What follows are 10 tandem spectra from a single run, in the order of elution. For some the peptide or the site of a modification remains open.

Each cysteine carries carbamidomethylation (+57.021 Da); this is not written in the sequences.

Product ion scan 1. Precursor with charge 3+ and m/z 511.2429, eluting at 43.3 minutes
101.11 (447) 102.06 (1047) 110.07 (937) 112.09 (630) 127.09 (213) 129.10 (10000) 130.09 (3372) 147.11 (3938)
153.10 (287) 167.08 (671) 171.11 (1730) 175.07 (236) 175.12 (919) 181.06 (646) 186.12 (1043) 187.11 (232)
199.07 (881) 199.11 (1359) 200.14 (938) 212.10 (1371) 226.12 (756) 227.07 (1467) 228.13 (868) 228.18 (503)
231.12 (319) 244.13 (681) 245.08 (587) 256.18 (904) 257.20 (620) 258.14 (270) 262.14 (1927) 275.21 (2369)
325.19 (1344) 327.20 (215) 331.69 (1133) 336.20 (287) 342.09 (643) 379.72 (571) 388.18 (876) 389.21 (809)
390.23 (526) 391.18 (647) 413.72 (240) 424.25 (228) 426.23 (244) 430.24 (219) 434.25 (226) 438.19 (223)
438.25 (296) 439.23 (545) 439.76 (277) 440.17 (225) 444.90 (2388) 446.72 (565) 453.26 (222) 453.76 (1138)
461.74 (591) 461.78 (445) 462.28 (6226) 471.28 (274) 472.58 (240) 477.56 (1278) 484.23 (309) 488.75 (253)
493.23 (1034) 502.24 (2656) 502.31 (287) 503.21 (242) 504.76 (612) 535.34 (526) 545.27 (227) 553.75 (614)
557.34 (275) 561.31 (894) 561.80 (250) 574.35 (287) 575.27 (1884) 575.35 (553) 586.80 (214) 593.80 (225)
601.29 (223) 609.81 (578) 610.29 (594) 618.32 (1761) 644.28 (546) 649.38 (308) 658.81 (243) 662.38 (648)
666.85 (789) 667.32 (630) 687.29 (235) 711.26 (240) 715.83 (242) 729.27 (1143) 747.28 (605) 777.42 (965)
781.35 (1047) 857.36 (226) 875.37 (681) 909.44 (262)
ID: TPNLVKHS[+79.9663]PSEDK
Confidence: very strong, 99%
Modifications: phosphorylation on S8
Elemental formula: C62H103N18O25P
Mass error: -0.7 ppm
Protein match: ELL-associated factor 2 (EAF2, Q96CJ1)
Location: 137-149
Taxon: Homo sapiens
Stretches of unproven order: V5-K6, H7-S8, P9-S10
Annotated peaks:
147.11	y1
262.14	y2
391.18	y3
575.27	y5
440.17	y7^2
553.75	y9^2
610.29	y10^2
667.32	y11^2
715.83	y12^2
477.56	y12^3
199.11	b2
426.23	b4
327.20	b6^2
129.10	y1-H2O
130.09	y1-NH3
244.13	y2-H2O
644.28	y6-H3PO4
781.35	y7-H3PO4
909.44	y8-H3PO4
504.76	y9-H3PO4^2
561.31	y10-H3PO4^2
618.32	y11-H3PO4^2
666.85	y12-H3PO4^2
430.24	b8-H3PO4^2
586.80	b11-H3PO4^2
171.11	a2
325.19	int(PNL)
424.25	int(PNLV)
101.11	immonium K
102.06	immonium E
110.07	immonium H

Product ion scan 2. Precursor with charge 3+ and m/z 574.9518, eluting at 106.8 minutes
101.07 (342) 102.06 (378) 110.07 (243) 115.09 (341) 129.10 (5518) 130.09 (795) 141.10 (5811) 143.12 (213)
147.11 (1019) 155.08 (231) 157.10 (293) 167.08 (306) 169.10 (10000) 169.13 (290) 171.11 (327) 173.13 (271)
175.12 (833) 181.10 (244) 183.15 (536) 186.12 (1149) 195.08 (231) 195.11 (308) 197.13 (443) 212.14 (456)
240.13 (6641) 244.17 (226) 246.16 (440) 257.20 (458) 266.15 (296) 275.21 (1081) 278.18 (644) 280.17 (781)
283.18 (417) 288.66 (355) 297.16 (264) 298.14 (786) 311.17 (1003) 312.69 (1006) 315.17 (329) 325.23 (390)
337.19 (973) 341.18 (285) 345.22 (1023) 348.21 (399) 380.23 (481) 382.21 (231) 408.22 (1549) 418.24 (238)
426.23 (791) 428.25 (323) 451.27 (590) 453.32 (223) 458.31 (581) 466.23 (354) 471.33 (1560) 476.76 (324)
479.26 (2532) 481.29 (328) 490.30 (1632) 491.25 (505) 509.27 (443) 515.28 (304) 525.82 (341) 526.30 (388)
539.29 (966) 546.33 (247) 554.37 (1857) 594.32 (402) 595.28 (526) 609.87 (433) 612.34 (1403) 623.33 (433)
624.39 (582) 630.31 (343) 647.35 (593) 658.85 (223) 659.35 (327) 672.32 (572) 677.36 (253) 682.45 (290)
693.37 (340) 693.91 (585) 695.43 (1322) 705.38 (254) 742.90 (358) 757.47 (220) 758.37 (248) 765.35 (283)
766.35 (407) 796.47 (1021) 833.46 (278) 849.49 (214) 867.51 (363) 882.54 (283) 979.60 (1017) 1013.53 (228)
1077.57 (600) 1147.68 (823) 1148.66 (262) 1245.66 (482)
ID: GKELSDQATAS[+79.9663]PIVAR
Confidence: very strong, 99%
Modifications: phosphorylation on S11
Elemental formula: C69H120N21O28P
Mass error: -0.8 ppm
Protein match: WD repeat-containing protein 44 (WDR44, Q5JSH3)
Location: 86-101
Taxon: Homo sapiens
Stretches of unproven order: G1-K2, A8-S11
Annotated peaks:
175.12	y1
246.16	y2
345.22	y3
458.31	y4
278.18	y5^2
186.12	b2
315.17	b3
428.25	b4
515.28	b5
630.31	b6
758.37	b7
624.39	y6-H3PO4
312.69	y6-H3PO4^2
348.21	y7-H3PO4^2
796.47	y8-H3PO4
867.51	y9-H3PO4
169.10	b2-NH3
297.16	b3-H2O
298.14	b3-NH3
766.35	b15-NH3^2
101.07	immonium Q
102.06	immonium E

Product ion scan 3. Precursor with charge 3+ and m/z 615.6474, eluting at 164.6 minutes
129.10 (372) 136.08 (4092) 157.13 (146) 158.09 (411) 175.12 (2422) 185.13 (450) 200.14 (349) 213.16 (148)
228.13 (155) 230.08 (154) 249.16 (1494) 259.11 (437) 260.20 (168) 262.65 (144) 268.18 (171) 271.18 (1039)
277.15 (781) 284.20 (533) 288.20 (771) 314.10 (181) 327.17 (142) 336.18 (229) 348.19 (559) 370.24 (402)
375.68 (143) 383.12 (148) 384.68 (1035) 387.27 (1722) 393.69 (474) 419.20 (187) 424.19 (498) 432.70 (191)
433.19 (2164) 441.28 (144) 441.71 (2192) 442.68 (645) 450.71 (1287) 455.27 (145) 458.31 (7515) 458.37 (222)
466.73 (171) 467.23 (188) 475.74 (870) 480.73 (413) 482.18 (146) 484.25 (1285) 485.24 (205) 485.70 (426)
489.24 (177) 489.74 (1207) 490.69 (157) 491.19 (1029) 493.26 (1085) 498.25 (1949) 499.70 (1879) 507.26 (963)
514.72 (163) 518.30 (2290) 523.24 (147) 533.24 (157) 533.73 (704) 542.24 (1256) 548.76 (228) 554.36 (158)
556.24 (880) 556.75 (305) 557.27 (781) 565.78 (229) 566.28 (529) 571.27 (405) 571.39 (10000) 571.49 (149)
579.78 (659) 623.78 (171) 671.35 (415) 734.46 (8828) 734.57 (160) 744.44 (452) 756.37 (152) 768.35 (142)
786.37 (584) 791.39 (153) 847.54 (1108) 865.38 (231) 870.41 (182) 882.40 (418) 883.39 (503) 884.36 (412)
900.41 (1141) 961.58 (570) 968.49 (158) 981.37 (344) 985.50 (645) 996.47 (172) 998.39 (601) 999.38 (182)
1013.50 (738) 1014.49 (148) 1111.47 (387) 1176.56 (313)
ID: KRTS[+79.9663]SEDNLYLAVLR
Confidence: weak, 45%
Other contenders: KRTSS[+79.9663]EDNLYLAVLR (very weak, 35%); KRT[+79.9663]SSEDNLYLAVLR (very weak, 20%)
Too few site-determining ions to place the modification firmly.
Protein match: Isoform 4 of Plectin (PLEC, Q15149-4)
Location: 17-31
Taxon: Homo sapiens
Annotated peaks for the first candidate:
175.12	y1
288.20	y2
387.27	y3
458.31	y4
571.39	y5
734.46	y6
847.54	y7
961.58	y8
884.36	b7
442.68	b7^2
998.39	b8
499.70	b8^2
556.24	b9^2
158.09	y1-NH3
271.18	y2-NH3
370.24	y3-NH3
441.28	y4-NH3
554.36	y5-NH3
268.18	b2-NH3
455.27	b4-H3PO4
671.35	b6-H3PO4
336.18	b6-H3PO4^2
786.37	b7-H3PO4
393.69	b7-H3PO4^2
900.41	b8-H3PO4
981.37	b8-NH3
450.71	b8-H3PO4^2
490.69	b8-H2O^2
491.19	b8-NH3^2
1013.50	b9-H3PO4
507.26	b9-H3PO4^2
1176.56	b10-H3PO4
157.13	int(LA-CO)
185.13	int(LA)
200.14	int(NL-CO)
213.16	int(VL)
228.13	int(NL)
230.08	int(DN)
249.16	int(LY-CO)
277.15	int(LY)
284.20	int(LAV)
348.19	int(YLA)
136.08	immonium Y

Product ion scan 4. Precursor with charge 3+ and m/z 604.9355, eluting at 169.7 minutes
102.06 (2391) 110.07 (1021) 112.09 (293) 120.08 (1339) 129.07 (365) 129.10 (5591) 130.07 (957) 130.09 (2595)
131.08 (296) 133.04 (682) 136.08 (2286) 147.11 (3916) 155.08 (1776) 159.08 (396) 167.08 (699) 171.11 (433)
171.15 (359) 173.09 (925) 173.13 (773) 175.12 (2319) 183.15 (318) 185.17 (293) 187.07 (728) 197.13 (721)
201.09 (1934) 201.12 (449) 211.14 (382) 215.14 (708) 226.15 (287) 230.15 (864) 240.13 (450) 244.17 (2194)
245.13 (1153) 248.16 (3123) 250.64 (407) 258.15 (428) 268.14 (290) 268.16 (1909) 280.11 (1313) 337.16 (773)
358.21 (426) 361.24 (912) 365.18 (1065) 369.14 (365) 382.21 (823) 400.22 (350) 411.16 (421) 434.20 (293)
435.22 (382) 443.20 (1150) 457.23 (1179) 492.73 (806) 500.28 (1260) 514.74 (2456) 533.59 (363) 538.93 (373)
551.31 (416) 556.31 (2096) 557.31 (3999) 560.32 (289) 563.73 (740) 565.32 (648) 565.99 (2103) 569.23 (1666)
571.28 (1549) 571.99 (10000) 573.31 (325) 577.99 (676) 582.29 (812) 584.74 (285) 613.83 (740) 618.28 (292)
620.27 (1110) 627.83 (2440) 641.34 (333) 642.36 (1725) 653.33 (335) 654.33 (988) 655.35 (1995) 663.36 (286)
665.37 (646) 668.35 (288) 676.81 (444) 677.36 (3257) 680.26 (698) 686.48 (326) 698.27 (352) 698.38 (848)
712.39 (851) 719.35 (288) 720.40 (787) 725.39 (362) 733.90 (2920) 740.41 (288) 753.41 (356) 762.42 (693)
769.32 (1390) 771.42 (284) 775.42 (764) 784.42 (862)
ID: ASLGSLEGEAEAEASS[+79.9663]PK
Confidence: strong, 85%
Modifications: phosphorylation on S16
Elemental formula: C71H118N19O34P
Mass error: +1.1 ppm
Protein match: Neuroblast differentiation-associated protein AHNAK (AHNAK, Q09666)
Location: 5748-5765
Taxon: Homo sapiens
Stretches of unproven order: A1-S2, L3-E11, A14-S15
Annotated peaks:
147.11	y1
244.17	y2
411.16	y3
569.23	y5
698.27	y6
769.32	y7
159.08	b2
129.10	y1-H2O
130.09	y1-NH3
226.15	y2-H2O
400.22	y4-H3PO4
680.26	y6-H2O
131.08	a2
102.06	immonium E

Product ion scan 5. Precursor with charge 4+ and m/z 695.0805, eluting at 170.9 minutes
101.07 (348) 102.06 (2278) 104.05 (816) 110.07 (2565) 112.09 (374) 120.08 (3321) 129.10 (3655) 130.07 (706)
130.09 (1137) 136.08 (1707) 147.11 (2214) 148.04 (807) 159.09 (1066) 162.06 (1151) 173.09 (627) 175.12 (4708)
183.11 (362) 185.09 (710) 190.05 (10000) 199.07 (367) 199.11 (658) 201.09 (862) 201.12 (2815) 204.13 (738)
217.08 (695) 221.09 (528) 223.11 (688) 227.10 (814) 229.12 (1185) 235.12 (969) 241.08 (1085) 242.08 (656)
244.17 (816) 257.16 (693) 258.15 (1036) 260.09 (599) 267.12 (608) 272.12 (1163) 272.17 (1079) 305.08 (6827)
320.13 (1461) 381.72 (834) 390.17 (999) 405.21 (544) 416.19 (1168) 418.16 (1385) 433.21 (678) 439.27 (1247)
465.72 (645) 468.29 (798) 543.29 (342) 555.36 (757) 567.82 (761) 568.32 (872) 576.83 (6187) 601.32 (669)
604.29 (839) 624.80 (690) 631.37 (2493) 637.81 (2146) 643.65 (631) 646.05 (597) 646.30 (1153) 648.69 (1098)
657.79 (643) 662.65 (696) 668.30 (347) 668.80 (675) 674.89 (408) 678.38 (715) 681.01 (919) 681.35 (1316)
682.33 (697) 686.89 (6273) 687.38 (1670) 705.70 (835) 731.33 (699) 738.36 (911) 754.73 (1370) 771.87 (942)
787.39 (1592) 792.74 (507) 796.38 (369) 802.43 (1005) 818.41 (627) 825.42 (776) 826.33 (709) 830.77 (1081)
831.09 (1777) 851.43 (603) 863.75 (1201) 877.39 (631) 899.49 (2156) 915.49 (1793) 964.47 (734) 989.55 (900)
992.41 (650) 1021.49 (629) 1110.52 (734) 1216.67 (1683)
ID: [+42.0106]-M[+15.9949]DLFGDLPEPERS[+79.9663]PRPAAGKEAQK
Confidence: strong, 90%
Modifications: acetylation on the N-terminus, oxidation on M1 and phosphorylation on S13
Elemental formula: C116H186N33O42PS
Mass error: +1.3 ppm
Protein match: Integrin-linked kinase-associated serine/threonine phosphatase 2C (ILKAP, Q9H0C8)
Location: 1-24
Taxon: Homo sapiens
Stretches of unproven order: G5-D6, P8-E9, P10-S13, P14-R15, P16-Q23
Annotated peaks:
147.11	y1
899.49	y9
576.83	y11^2
851.43	y15^2
964.47	y17^2
681.01	y18^3
738.36	y20^3
787.39	y21^3
190.05	b1
305.08	b2
418.16	b3
129.10	y1-H2O
130.09	y1-NH3
257.16	y2-H2O
258.15	y2-NH3
567.82	y11-H2O^2
568.32	y11-NH3^2
915.49	y17-H3PO4^2
241.08	b2-CH4SO
162.06	a1
390.17	a3
320.13	int(FGD)
433.21	int(DLFG)
101.07	immonium Q
102.06	immonium E
104.05	immonium M
112.09	immonium R-NH3
120.08	immonium F
681.35	y18^3 isotope

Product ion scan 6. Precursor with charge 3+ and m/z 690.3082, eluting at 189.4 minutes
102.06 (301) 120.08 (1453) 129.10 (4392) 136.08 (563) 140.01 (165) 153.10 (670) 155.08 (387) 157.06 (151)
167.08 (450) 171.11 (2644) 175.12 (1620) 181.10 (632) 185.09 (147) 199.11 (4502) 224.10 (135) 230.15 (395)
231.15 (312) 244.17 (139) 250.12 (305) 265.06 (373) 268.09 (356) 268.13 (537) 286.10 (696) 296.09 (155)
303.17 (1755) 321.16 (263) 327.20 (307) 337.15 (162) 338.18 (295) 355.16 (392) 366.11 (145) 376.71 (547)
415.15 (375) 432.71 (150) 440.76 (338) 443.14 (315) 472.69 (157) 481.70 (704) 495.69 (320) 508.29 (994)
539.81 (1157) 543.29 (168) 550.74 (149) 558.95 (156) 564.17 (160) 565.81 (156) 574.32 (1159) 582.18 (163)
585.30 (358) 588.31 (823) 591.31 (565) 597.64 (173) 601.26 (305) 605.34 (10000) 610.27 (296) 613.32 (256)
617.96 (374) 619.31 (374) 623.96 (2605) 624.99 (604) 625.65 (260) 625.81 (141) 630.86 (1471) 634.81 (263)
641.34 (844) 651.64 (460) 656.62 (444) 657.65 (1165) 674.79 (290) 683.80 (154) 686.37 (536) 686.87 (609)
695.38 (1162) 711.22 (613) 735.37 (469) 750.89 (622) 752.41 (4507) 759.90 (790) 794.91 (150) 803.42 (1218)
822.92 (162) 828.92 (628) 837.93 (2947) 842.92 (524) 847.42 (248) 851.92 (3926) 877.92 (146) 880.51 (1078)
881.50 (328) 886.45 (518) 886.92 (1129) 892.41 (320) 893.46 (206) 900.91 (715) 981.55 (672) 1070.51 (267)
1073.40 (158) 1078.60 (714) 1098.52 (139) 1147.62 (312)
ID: TPS[+79.9663]SEEIS[+79.9663]PTKFPGLYR
Confidence: moderate, 70%
Other contenders: T[+79.9663]PSSEEIS[+79.9663]PTKFPGLYR (very weak, 30%)
Too few site-determining ions to place the modification firmly.
Protein match: RalA-binding protein 1 (RALBP1, Q15311)
Location: 27-43
Taxon: Homo sapiens
Annotated peaks for the first candidate:
175.12	y1
338.18	y2
508.29	y4
605.34	y5
303.17	y5^2
752.41	y6
376.71	y6^2
880.51	y7
440.76	y7^2
981.55	y8
1078.60	y9
539.81	y9^2
656.62	y16^3
199.11	b2
366.11	b3
582.18	b5
711.22	b6
321.16	y2-NH3
588.31	y5-NH3
1147.62	y10-H3PO4
574.32	y10-H3PO4^2
630.86	y11-H3PO4^2
695.38	y12-H3PO4^2
759.90	y13-H3PO4^2
803.42	y14-H3PO4^2
886.92	y15-H3PO4^2
181.10	b2-H2O
268.13	b3-H3PO4
355.16	b4-H3PO4
564.17	b5-H2O
610.27	b11-H3PO4^2
683.80	b12-H3PO4^2
171.11	a2
657.65	parent-H3PO4^3
155.08	int(PG)
230.15	int(TK)
265.06	int(PS[+79.9663])
327.20	int(PTK)
102.06	immonium E
120.08	immonium F
136.08	immonium Y

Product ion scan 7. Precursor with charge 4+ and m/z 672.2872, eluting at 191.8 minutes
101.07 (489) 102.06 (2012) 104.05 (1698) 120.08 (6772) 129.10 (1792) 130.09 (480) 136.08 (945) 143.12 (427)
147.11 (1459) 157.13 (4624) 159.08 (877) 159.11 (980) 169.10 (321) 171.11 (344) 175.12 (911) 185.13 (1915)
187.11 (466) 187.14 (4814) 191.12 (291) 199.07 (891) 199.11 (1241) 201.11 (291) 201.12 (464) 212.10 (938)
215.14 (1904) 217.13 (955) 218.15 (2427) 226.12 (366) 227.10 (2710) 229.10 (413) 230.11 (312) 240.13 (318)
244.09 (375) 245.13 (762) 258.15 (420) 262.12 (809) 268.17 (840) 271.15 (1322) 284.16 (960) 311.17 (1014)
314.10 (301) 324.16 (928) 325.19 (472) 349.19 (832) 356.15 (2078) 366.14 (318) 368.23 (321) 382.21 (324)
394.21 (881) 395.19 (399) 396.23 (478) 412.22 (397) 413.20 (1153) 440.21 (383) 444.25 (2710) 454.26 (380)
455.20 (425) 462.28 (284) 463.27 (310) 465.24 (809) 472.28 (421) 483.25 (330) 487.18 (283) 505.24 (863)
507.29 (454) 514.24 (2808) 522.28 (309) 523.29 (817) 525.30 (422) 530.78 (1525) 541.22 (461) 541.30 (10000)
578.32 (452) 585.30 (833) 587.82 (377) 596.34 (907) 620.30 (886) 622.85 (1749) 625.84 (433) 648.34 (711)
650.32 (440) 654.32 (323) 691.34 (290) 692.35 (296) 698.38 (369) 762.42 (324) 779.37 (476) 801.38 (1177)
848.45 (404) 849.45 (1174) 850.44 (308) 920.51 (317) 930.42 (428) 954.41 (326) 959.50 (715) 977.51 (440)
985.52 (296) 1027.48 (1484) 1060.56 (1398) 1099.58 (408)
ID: TLS[+79.9663]VAAAFNEDEDSEPEEMPPEAK
Confidence: weak, 60%
Other contenders: TLSVAAAFNEDEDS[+79.9663]EPEEMPPEAK (very weak, 35%)
Too few site-determining ions to place the modification firmly.
Protein match: PEST proteolytic signal-containing nuclear protein (PCNP, Q8WW12)
Location: 106-129
Taxon: Homo sapiens
Annotated peaks for the first candidate:
147.11	y1
218.15	y2
444.25	y4
541.30	y5
271.15	y5^2
801.38	y7
930.42	y8
1027.48	y9
514.24	y9^2
215.14	b2
129.10	y1-H2O
130.09	y1-NH3
201.12	y2-NH3
523.29	y5-H2O
654.32	y6-H2O
505.24	y9-H2O^2
284.16	b3-H3PO4
454.26	b5-H3PO4
596.34	b7-H3PO4
187.14	a2
143.12	int(VA-CO)
171.11	int(VA)
199.11	int(EP-CO)
201.11	int(MP-CO)
227.10	int(EP)
229.10	int(MP)
244.09	int(NE)
262.12	int(FN)
324.16	int(PPE)
356.15	int(EPE)
395.19	int(PPEA)
487.18	int(PEEM)
102.06	immonium E
104.05	immonium M
120.08	immonium F

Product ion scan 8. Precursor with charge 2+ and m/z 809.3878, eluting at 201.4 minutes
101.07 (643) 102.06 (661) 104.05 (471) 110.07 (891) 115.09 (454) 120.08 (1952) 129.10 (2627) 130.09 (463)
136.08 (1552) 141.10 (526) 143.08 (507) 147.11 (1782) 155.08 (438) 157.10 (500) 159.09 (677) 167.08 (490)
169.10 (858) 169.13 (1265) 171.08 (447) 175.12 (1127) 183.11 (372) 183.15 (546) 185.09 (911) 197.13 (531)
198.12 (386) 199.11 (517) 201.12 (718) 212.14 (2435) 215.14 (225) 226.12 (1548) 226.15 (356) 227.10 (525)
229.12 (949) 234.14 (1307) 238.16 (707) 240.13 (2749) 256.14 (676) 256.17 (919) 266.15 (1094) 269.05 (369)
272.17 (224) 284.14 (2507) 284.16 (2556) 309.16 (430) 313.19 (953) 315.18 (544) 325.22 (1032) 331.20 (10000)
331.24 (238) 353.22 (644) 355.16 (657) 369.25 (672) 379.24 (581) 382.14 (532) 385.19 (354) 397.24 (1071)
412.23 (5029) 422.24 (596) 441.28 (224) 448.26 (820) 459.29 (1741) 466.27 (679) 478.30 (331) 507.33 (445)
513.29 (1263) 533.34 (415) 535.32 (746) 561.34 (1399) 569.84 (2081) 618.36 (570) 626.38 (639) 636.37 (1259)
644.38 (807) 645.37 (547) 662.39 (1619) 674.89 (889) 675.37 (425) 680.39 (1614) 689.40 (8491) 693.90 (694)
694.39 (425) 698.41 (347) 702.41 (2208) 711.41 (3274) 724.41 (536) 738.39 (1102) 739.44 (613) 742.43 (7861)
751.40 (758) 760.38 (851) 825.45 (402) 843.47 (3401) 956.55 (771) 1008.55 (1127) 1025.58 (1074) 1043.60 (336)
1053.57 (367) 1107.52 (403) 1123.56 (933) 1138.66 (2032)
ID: TS[+79.9663]IIS[+79.9663]LTPWKPSK
Confidence: strong, 90%
Other contenders: T[+79.9663]SIIS[+79.9663]LTPWKPSK (very weak, 10%)
Too few site-determining ions to place the modification firmly.
Modifications: phosphorylation on S2 and phosphorylation on S5
Elemental formula: C68H114N16O25P2
Mass error: -0.4 ppm
Protein match: Protein EVI2B (EVI2B, P34910)
Location: 267-279
Taxon: Homo sapiens
Stretches of unproven order: T1-S2
Annotated peaks for the first candidate:
147.11	y1
234.14	y2
331.20	y3
459.29	y4
645.37	y5
742.43	y6
843.47	y7
422.24	y7^2
956.55	y8
1123.56	y9
675.37	y11^2
269.05	b2
382.14	b3
129.10	y1-H2O
130.09	y1-NH3
313.19	y3-H2O
441.28	y4-H2O
1025.58	y9-H3PO4
1138.66	y10-H3PO4
569.84	y10-H3PO4^2
626.38	y11-H3PO4^2
171.08	b2-H3PO4
284.16	b3-H3PO4
397.24	b4-H3PO4
385.19	int(TPW)
412.23	int(PWK)
159.09	immonium W

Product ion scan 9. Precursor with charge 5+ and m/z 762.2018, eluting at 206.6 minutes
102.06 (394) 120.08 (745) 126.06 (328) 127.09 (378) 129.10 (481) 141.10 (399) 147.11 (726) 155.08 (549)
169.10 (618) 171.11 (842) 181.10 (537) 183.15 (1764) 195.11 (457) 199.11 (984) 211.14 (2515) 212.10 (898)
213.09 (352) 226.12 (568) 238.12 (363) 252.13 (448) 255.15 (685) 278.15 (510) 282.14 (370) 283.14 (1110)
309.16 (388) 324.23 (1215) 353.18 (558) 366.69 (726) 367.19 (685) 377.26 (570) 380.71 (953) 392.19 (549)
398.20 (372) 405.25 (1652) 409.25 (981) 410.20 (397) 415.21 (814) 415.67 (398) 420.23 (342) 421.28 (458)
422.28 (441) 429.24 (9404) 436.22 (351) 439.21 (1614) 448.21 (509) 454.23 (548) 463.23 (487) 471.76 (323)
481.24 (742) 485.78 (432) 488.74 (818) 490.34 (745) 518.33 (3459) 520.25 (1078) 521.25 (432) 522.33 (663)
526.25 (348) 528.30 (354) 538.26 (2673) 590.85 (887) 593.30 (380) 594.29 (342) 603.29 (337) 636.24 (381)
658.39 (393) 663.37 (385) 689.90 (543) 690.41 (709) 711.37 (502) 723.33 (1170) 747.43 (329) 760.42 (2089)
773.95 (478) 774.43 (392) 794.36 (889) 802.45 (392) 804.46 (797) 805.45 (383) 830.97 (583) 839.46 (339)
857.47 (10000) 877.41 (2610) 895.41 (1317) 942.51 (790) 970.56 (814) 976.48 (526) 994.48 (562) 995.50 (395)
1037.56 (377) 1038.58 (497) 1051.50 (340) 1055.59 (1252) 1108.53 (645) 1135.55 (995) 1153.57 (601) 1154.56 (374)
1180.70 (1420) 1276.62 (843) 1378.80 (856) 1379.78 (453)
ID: AS[+79.9663]PATQPPPLLPPSATGPDATVGGPAPTPLLPPSATASVK
Confidence: moderate, 75%
Other contenders: ASPAT[+79.9663]QPPPLLPPSATGPDATVGGPAPTPLLPPSATASVK (very weak, 10%)
Too few site-determining ions to place the modification firmly.
Protein match: KH domain-containing, RNA-binding, signal transduction-associated protein 1 (KHDRBS1, Q07666)
Location: 57-96
Taxon: Homo sapiens
Annotated peaks for the first candidate:
147.11	y1
663.37	y7
760.42	y8
380.71	y8^2
857.47	y9
429.24	y9^2
970.56	y10
485.78	y10^2
1180.70	y12
590.85	y12^2
1378.80	y14
689.90	y14^2
773.95	y16^2
802.45	y17^2
830.97	y18^2
636.24	b6
1153.57	b11
129.10	y1-H2O
839.46	y9-H2O
420.23	y9-H2O^2
238.12	b3-H3PO4
309.16	b4-H3PO4
410.20	b5-H3PO4
538.26	b6-H3PO4
942.51	b10-H3PO4
1055.59	b11-H3PO4
1135.55	b11-H2O
127.09	int(GP-CO)
141.10	int(PA-CO)
155.08	int(GP)
169.10	int(PA)
171.11	int(PT-CO)
181.10	int(PT-H2O)
183.15	int(PL-CO)
195.11	int(PP)
199.11	int(PT)
211.14	int(PL)
212.10	int(GGP)
213.09	int(PD)
226.12	int(QP)
282.14	int(PPS)
283.14	int(GGPA)
324.23	int(PLL)
353.18	int(PPSA)
405.25	int(PPPL)
409.25	int(PTPL)
421.28	int(PPLL)
454.23	int(PPSAT)
518.33	int(PPPLL)
522.33	int(PTPLL)

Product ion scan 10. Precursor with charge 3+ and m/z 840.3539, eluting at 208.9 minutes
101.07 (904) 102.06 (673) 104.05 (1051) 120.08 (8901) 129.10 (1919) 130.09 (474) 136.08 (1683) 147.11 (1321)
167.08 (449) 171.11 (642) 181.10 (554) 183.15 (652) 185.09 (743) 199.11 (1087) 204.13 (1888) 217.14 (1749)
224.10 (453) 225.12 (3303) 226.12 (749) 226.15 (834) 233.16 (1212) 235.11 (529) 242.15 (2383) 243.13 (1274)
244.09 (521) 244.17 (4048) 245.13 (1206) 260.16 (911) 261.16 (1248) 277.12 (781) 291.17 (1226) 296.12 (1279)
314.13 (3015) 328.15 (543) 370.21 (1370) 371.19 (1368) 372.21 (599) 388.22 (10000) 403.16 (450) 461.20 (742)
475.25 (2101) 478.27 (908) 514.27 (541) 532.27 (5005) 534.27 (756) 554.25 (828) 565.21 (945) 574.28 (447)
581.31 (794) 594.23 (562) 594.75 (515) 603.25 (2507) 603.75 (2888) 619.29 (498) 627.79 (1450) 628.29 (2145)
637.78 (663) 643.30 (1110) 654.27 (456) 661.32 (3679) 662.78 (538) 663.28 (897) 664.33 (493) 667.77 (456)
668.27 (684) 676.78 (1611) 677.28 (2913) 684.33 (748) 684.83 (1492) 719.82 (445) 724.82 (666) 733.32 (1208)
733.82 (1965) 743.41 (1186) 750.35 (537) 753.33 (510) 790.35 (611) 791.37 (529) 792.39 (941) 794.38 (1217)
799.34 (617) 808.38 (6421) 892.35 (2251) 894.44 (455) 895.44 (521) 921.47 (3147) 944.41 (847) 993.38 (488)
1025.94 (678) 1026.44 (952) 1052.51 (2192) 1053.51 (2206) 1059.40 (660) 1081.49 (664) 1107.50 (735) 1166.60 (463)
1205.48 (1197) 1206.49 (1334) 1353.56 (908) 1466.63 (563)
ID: SLQYGAEET[+79.9663]PLAGS[+79.9663]YGAADSFPK
Confidence: weak, 45%
Other contenders: SLQY[+79.9663]GAEETPLAGS[+79.9663]YGAADSFPK (very weak, 25%); S[+79.9663]LQYGAEETPLAGS[+79.9663]YGAADSFPK (very weak, 15%)
Too few site-determining ions to place the modification firmly.
Annotated peaks for the first candidate:
147.11	y1
244.17	y2
478.27	y4
664.33	y6
792.39	y8
1059.40	b9
129.10	y1-H2O
130.09	y1-NH3
226.15	y2-H2O
1081.49	y11-H3PO4
1466.63	b14-H3PO4
101.07	immonium Q
102.06	immonium E
120.08	immonium F
136.08	immonium Y

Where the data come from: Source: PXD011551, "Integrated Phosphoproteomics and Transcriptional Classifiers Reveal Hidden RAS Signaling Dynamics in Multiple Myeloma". The specimen is from Homo sapiens. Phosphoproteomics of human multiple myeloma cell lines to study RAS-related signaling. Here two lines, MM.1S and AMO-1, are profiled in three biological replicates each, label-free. Sample details: health: multiple myeloma; strain: MM.1S; extract: phosphopeptide enrichment (Fe3+-IMAC). Proteolysis: trypsin. Fragmentation: HCD; instrument: Q Exactive Plus.